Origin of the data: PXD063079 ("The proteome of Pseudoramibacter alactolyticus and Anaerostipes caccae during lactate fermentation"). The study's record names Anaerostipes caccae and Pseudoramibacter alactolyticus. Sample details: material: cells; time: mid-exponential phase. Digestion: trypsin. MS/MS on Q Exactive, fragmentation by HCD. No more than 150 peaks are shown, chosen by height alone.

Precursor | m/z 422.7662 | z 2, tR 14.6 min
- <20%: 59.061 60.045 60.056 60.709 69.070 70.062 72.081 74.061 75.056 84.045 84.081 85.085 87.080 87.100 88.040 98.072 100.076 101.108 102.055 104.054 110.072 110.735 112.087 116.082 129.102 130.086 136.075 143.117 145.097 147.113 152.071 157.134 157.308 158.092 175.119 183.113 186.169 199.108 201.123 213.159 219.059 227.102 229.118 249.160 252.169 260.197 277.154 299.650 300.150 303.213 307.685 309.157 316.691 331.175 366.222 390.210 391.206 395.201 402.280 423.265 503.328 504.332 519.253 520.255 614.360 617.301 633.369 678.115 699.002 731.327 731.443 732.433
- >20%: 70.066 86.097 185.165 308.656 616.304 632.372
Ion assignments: 175.119: y1 +R, 303.213: y2 +K, 402.280: y3 +V, 503.328: y4 +T, 252.169: y4²⁺, 632.372: y5 +E, 316.691: y5²⁺, 731.443: y6 +V, 366.222: y6²⁺, 213.159: b2 +IV, 158.092: y1-NH3, 614.360: y5-H2O, 307.685: y5-H2O²⁺, 185.165: a2, 183.113: int TV-H2O, 201.123: int TV, 229.118: int VE, 72.081: immonium V, 74.061: immonium T, 84.045: immonium E-H2O, 84.081: immonium K-NH3, 86.097: immonium L/I, 101.108: immonium K, 102.055: immonium E, 112.087: immonium R-NH3, 85.085: immonium K-NH3 M+1, 87.100: immonium L/I M+1, 186.169: a2 M+1, 504.332: y4 M+1
Candidate: IVETVKR
Confidence: 90%
Molecular formula: C37H69N11O11
Monoisotopic mass: 843.5178 Da
Backbone bonds with an ion: 6 of 6
From protein: Small ribosomal subunit protein uS10 (rpsJ, E6MHM7)
Organism: Pseudoramibacter alactolyticus
Order not fixed by the main ion series: none